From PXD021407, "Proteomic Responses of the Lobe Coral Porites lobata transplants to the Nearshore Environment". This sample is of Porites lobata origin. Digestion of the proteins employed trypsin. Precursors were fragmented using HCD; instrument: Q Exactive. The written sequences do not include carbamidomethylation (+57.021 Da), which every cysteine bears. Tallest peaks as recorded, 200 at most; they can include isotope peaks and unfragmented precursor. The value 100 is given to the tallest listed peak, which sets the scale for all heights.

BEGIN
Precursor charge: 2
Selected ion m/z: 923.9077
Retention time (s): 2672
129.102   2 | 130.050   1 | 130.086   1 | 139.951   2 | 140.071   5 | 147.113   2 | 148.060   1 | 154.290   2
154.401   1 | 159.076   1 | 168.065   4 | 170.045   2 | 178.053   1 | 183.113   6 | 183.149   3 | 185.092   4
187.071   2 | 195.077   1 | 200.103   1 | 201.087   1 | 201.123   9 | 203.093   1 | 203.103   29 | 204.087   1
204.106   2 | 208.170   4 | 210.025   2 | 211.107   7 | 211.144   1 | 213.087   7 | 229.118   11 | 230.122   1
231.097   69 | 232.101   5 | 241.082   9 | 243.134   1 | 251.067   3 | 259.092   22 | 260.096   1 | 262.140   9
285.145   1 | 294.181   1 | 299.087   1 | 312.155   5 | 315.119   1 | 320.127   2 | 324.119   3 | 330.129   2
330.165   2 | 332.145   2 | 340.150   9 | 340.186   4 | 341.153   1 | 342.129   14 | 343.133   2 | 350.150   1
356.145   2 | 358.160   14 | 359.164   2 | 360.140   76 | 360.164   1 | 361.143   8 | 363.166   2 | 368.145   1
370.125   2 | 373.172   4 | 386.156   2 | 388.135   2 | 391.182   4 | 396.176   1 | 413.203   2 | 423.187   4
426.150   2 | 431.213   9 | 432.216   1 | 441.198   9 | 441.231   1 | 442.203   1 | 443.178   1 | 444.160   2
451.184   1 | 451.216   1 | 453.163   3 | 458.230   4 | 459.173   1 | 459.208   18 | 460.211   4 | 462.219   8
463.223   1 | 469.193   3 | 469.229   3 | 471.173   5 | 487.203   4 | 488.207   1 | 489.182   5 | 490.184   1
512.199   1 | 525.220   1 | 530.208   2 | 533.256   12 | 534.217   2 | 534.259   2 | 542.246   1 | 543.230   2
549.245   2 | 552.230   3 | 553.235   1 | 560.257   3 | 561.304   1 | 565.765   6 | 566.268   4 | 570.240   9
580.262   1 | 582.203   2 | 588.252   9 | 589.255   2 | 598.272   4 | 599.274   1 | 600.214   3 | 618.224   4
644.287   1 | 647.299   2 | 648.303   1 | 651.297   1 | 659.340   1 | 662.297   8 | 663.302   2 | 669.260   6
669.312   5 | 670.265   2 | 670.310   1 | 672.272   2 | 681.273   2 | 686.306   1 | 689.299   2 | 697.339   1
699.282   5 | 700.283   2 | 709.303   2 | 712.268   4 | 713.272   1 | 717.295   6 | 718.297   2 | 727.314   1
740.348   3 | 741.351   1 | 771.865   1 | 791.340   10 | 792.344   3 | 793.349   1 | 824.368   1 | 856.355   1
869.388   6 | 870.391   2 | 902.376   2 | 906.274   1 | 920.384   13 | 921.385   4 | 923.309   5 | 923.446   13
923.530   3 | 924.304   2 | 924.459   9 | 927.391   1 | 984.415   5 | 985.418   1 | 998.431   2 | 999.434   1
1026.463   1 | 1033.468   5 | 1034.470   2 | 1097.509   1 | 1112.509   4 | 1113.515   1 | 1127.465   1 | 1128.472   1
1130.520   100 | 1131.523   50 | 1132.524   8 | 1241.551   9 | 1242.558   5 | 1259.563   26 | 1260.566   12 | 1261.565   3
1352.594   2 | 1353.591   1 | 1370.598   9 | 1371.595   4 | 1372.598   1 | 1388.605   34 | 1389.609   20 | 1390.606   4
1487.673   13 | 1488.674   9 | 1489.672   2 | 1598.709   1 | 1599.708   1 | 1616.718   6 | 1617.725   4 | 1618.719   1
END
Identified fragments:
147.113 → y1
262.140 → y2
391.182 → y3
462.219 → y4
533.256 → y5
662.297 → y6
791.340 → y7
920.384 → y8
1033.468 → y9
1130.520 → y10
565.765 → y10++
1259.563 → y11
1388.605 → y12
1487.673 → y13
1616.718 → y14
231.097 → b2
360.140 → b3
459.208 → b4
588.252 → b5
717.295 → b6
129.102 → y1-H2O
130.086 → y1-NH3
373.172 → y3-H2O
644.287 → y6-H2O
902.376 → y8-H2O
1112.509 → y10-H2O
1241.551 → y11-H2O
1370.598 → y12-H2O
1598.709 → y14-H2O
213.087 → b2-H2O
342.129 → b3-H2O
441.198 → b4-H2O
570.240 → b5-H2O
699.282 → b6-H2O
203.103 → a2
332.145 → a3
431.213 → a4
560.257 → a5
689.299 → a6
183.149 → PI-CO internal
201.087 → EA internal
201.123 → EV-CO internal
211.107 → EV-H2O internal
211.144 → PI internal
229.118 → EV internal
241.082 → EE-H2O internal
243.134 → IE internal
259.092 → EE internal
330.129 → EEA internal
340.150 → EEV-H2O internal
340.186 → EPI internal
356.145 → EEP internal
358.160 → EEV internal
370.125 → EEE-H2O internal
388.135 → EEE internal
459.173 → EEEA internal
469.229 → EEPI internal
487.203 → EEVE internal
598.272 → PIEEE internal
669.312 → PIEEEA internal
204.106 → a2 isotope
230.122 → EV internal isotope
232.101 → b2 isotope
260.096 → EE internal isotope
341.153 → EEV-H2O internal isotope
343.133 → b3-H2O isotope
359.164 → EEV internal isotope
360.164 → EEV internal 2nd isotope
361.143 → b3 isotope
432.216 → a4 isotope
442.203 → b4-H2O isotope
460.211 → b4 isotope
463.223 → y4 isotope
488.207 → EEVE internal isotope
534.259 → y5 isotope
566.268 → y10++ isotope
589.255 → b5 isotope
599.274 → PIEEE internal isotope
663.302 → y6 isotope
670.310 → PIEEEA internal isotope
700.283 → b6-H2O isotope
718.297 → b6 isotope
792.344 → y7 isotope
793.349 → y7 2nd isotope
921.385 → y8 isotope
1034.470 → y9 isotope
1113.515 → y10-H2O isotope
1131.523 → y10 isotope
1132.524 → y10 2nd isotope
1242.558 → y11-H2O isotope
1260.566 → y11 isotope
1261.565 → y11 2nd isotope
1371.595 → y12-H2O isotope
1372.598 → y12-H2O 2nd isotope
1389.609 → y12 isotope
1390.606 → y12 2nd isotope
1488.674 → y13 isotope
1489.672 → y13 2nd isotope
1617.725 → y14 isotope
1618.719 → y14 2nd isotope
Likeliest peptide: TEEVEEPIEEEAAEDK [99%]
Modified residues: none
Bonds covered: 14 of 15
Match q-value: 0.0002
Protein's organism: Porites lobata
Measured neutral mass: 1845.801 Da
Residues the ladder does not order: T1-E2